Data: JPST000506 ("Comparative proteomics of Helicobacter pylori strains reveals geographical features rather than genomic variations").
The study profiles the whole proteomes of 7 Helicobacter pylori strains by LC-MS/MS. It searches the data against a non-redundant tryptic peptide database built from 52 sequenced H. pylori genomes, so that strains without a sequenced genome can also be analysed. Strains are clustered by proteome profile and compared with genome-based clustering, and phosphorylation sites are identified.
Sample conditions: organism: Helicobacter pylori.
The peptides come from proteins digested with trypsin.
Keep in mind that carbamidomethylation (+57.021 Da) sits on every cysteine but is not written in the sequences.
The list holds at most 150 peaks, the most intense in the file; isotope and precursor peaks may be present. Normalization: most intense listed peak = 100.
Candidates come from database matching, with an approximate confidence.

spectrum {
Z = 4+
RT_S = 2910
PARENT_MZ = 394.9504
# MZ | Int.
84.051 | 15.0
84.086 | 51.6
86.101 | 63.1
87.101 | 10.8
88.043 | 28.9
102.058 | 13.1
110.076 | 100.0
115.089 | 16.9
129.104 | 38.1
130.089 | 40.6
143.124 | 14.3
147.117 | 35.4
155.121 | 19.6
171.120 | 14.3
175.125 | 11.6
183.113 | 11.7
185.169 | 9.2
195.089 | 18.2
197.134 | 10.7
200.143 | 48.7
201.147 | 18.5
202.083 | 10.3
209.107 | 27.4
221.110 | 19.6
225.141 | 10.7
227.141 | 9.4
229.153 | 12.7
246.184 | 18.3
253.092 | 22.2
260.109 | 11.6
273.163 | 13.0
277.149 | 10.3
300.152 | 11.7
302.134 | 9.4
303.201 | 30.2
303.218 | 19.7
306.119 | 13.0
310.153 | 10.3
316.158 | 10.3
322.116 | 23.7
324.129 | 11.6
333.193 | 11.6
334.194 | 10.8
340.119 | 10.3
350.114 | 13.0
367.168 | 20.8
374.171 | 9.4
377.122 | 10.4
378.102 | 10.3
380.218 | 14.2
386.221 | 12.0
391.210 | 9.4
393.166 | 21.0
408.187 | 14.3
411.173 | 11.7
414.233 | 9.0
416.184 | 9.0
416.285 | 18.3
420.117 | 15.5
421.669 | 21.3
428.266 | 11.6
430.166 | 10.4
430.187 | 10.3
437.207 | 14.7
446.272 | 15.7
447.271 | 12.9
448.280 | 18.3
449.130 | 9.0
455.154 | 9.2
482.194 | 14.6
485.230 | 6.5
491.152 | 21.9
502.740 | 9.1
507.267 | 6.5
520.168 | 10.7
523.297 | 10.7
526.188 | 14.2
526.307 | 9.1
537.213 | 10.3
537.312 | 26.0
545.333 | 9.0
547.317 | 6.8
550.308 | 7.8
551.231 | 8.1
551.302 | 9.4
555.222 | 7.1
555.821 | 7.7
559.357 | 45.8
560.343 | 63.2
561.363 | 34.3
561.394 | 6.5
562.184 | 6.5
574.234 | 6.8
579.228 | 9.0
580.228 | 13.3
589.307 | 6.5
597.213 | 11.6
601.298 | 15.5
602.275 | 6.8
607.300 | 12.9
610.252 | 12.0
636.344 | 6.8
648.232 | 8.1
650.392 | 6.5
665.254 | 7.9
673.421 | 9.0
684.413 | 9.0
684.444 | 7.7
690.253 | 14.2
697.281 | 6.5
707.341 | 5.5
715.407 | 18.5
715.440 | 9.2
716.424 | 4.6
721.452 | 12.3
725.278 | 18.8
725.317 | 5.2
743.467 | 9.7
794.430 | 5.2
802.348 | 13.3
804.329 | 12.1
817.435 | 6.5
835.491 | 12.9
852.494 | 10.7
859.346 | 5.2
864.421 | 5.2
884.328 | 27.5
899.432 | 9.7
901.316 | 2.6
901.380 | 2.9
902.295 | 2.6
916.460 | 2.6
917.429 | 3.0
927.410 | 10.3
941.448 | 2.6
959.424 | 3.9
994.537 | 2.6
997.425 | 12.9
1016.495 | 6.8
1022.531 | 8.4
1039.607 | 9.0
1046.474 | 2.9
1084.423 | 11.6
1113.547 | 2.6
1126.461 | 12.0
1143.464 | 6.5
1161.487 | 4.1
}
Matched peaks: y1-H2O = 129.104, y2-NH3 = 229.153, y2 = 246.184, y3 = 303.201, y4 = 416.285, b4 = 455.154, b5 = 526.188, y10 2+ = 526.307, y5 = 545.333, y7 = 715.440, b7 = 725.278, y8 = 852.494, b11-H2O = 1143.464, b11 = 1161.487
Best candidate: DSDHAAQHGIELGVK [90%]
Modifications: none
Precursor error: +5.3 ppm
Intensity explained: 10%
Bond coverage: 8 of 14
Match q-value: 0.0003
Neutral mass: 1575.772 Da
Residues the ladder does not order: D1-H4, A6-Q7, G9-I10, V14-K15